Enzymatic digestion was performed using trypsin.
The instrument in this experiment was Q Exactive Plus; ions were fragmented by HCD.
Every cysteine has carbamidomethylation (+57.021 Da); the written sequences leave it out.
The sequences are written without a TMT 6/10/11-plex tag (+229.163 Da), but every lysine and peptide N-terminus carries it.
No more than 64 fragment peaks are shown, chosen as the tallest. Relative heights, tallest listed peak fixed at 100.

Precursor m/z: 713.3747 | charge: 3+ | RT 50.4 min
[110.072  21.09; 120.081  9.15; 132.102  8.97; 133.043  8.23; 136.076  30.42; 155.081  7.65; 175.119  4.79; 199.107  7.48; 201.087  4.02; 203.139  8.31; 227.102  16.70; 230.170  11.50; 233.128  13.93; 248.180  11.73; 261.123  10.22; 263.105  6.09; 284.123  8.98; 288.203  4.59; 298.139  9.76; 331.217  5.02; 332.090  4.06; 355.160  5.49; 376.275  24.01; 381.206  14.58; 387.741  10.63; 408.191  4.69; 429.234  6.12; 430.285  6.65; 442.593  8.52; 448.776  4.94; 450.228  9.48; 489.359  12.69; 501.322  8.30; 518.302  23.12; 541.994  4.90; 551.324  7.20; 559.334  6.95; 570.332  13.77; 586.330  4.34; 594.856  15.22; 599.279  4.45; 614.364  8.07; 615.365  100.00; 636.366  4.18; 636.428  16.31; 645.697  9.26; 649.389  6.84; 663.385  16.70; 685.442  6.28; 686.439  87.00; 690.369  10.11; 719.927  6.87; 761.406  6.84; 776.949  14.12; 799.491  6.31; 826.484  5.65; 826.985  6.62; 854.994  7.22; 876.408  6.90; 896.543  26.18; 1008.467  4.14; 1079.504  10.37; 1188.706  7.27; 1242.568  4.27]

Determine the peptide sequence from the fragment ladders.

The uncharged mass of the precursor at m/z 713.3747 (3+) is 2137.102 Da.

y ladder, read from the C-terminal end, beginning with water plus a proton (19.018):
y1 376.275: +357.257 = K(+229.16)
y2 489.359: +113.084 = L/I
y3 636.428: +147.069 = F
y4 799.491: +163.063 = Y
y5 896.543: +97.052 = P
Intact peptide (MH+) less the final y ion: 1241.57 = a gap, left open

For the b series, read from the N-terminus and start from a proton (1.007):
b ion 559.334: +558.327 = a gap, left open
b ion 690.369: +131.035 = M
b ion 761.406: +71.037 = A
b ion 1008.467: +247.061 = a gap consistent with C(+57.02) + S
b ion 1079.504: +71.037 = A
b ion 1242.568: +163.064 = Y

Sequence with mass gaps: <gap 558.327>MA<gap 247.061>AYPYFLK. Read L as L or I.

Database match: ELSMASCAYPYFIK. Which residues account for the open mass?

- (+229.16)-ELS: calculated 558.322, observed 558.327
- SC(+57.02): calculated 247.063, observed 247.061
The peptide's calculated mass is 2137.099 Da.

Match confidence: 99%
Peak assignments:
m/z 136.076: Imm-Y
m/z 896.543: y5
m/z 376.275: y1
m/z 636.428: y3
m/z 489.359: y2
m/z 230.170: intact tag
m/z 1079.504: b8
m/z 690.369: b4
m/z 120.081: Imm-F
m/z 133.043: Imm-C(cam)
m/z 559.334: b3
m/z 761.406: b5
m/z 799.491: y4
m/z 331.217: a1
m/z 448.776: y5^2
m/z 408.191: int PYF
m/z 1242.568: b9
m/z 1008.467: b7